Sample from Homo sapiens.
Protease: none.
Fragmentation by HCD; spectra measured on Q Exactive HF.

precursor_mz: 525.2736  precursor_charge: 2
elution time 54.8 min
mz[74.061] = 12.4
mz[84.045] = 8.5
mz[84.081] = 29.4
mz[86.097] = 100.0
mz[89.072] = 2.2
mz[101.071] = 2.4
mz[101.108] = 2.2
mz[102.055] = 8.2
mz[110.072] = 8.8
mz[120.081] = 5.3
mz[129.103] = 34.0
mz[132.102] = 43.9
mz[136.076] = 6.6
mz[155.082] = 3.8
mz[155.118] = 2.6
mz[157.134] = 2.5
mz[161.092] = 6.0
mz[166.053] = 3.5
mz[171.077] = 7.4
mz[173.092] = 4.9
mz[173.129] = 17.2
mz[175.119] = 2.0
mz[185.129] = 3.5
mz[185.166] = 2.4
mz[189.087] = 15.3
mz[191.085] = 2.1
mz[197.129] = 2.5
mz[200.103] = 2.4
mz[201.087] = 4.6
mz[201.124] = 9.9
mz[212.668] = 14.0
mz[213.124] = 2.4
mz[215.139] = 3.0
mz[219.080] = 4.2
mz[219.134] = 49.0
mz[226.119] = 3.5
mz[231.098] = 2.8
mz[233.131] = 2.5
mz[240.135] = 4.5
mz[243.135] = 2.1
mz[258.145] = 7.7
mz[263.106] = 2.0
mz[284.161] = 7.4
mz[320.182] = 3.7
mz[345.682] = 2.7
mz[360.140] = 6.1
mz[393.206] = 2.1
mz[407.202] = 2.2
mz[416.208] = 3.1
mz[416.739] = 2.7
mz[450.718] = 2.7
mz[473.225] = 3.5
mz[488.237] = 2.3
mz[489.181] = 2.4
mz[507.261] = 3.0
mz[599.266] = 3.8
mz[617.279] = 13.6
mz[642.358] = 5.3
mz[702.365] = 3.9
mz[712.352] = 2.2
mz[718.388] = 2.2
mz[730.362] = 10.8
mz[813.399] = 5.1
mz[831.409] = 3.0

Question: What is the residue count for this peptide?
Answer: 9 residues.

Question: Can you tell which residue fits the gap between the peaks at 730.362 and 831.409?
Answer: Peak-to-peak difference 101.047; matches threonine (T), residue mass 101.048.

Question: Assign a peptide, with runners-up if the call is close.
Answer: KETEEITSL
Reliability: 0.99
Alternative assignments: none

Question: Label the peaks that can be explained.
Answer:
74.061,immonium T
84.045,immonium E-H2O
84.081,immonium K-NH3
86.097,immonium L/I
101.108,a1
102.055,immonium E
132.102,y1
161.092,int(TS-CO)
171.077,int(TS-H2O)
189.087,int(TS)
197.129,int(IT-H2O)
201.124,y2-H2O
215.139,int(IT)
219.134,y2
231.098,int(ET)
240.135,b2-H2O
243.135,int(EI)
258.145,b2
320.182,y3
360.140,int(ETE)
407.202,b7-H2O++
416.208,b7++
450.718,b8-H2O++
473.225,int(TEEI)
488.237,b4
489.181,int(ETEE)
599.266,b5-H2O
617.279,b5
702.365,a6
712.352,b6-H2O
730.362,b6
813.399,b7-H2O
831.409,b7

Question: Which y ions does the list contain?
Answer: y1, y2 and y3.

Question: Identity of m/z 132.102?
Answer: m/z 132.102 represents y1, namely the last residue (L), charge 1+.